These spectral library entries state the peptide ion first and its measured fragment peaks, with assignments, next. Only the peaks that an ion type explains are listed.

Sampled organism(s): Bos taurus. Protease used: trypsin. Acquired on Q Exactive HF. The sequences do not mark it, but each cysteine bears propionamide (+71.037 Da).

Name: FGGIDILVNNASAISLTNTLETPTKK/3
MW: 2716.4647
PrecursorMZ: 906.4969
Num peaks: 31
201.1236 233 internal IS
205.0972 301 b2+
229.1179 197 internal ID
262.1186 643 b3+
286.1390 137 internal GID
327.2028 200 internal LVN
342.2038 235 internal IDI
343.1602 269 internal GGID
462.2336 151 a5+
472.2144 186 b5-H2O+
473.3089 453 y4+
490.2282 508 b5+
574.3549 388 y5+
575.3182 150 a6+
603.3134 331 b6+
703.3966 158 y6+
716.3950 144 b7+
816.4761 231 y7+
894.9866 138 y17++
943.5060 133 y18-NH3++
952.0029 370 y18++
1001.5411 392 y19++
1026.5206 184 b10-NH3+
1031.5719 264 y9+
1058.0920 170 y20++
1132.6212 635 y10+
1172.1255 273 y22++
1332.7400 999 y12+
1445.8207 395 y13+
1516.8695 243 y14+
1603.8800 334 y15+
Confidence in the match: near certain

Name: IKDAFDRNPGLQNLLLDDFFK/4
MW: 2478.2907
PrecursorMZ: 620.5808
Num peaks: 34
200.1395 65 internal NL-CO
201.1234 91 internal LD-CO
228.1341 33 internal NL
229.1179 38 internal LD
242.1500 36 internal LQ
242.1864 53 b2+
243.1088 40 internal QN
294.1807 201 y2+
344.1448 77 internal LDD
372.1913 59 b10+++
378.1292 103 internal DDF
441.2477 109 y3+
480.7494 81 b8++
490.5861 59 b13+++
491.2128 77 internal LDDF
510.2662 73 internal PGLQN
549.2739 41 b10-NH3++
556.2748 167 y4+
557.7850 331 b10++
614.3269 314 b11++
654.2760 36 y5-NH3+
669.8457 51 b12-NH3++
671.3038 368 y5+
678.3567 390 b12++
726.8668 169 b13-NH3++
735.3780 792 b13++
783.4075 75 b14-NH3++
784.3873 999 y6+
791.9191 260 b14++
897.4702 504 y7+
960.4905 104 b8+
1010.5441 66 y8+
1124.6028 52 y9+
1227.6393 60 b11+
Confidence in the match: near certain

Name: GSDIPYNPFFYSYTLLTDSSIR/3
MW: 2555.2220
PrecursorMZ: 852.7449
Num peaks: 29
187.1435 122 internal TL-CO
197.1297 76 internal TL-H2O
201.1233 188 internal SI
215.1385 117 internal TL
217.0797 63 internal TD
217.1326 111 internal PF-CO
227.1757 86 internal LL
229.1177 80 internal DI
233.1288 145 internal PY-CO
242.0774 373 b3-H2O+
245.1301 126 internal PF
260.0872 551 b3+
261.1235 143 internal PY
345.1770 437 a4+
373.1708 241 b4+
375.1673 330 internal PYN
375.2283 56 y3+
462.2673 608 y4+
577.2914 473 y5+
619.2829 119 internal PYNPF
678.3416 999 y6+
747.3259 97 b7+
766.3561 127 internal PYNPFF
791.4246 848 y7+
904.5089 353 y8+
1005.5591 352 y9+
1168.6152 202 y10+
1255.6447 198 y11+
1301.5883 103 b11+
Confidence in the match: near certain

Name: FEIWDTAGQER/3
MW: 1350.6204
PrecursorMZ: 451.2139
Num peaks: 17
101.0705 84 Q immonium
102.0551 56 E immonium
120.0808 810 F immonium
159.0914 185 W immonium
175.1188 242 y1+
186.0889 83 internal GQ
249.1231 258 a2+
277.1177 497 b2+
302.1134 66 internal WD
304.1642 157 y2+
390.2018 183 b3+
415.1961 167 y3-NH3+
432.2189 130 y3+
472.2097 72 y4-NH3+
489.2408 999 y4+
560.2763 289 y5+
758.3412 183 y7-H2O+
Confidence in the match: near certain

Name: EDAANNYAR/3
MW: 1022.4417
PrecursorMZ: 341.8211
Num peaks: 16
84.0448 133 E-H2O immonium
87.0556 321 N immonium
88.0397 58 D immonium
102.0551 90 a1+
112.0872 39 R-NH3 immonium
136.0756 999 Y immonium
158.0922 56 y1-NH3+
175.1188 473 y1+
205.1134 52 y3++
227.0654 71 b2-H2O+
245.0770 52 b2+
246.1556 509 y2+
298.1028 152 b3-H2O+
316.1133 74 b3+
409.2182 132 y3+
506.2303 73 y4-NH3+
Confidence in the match: very likely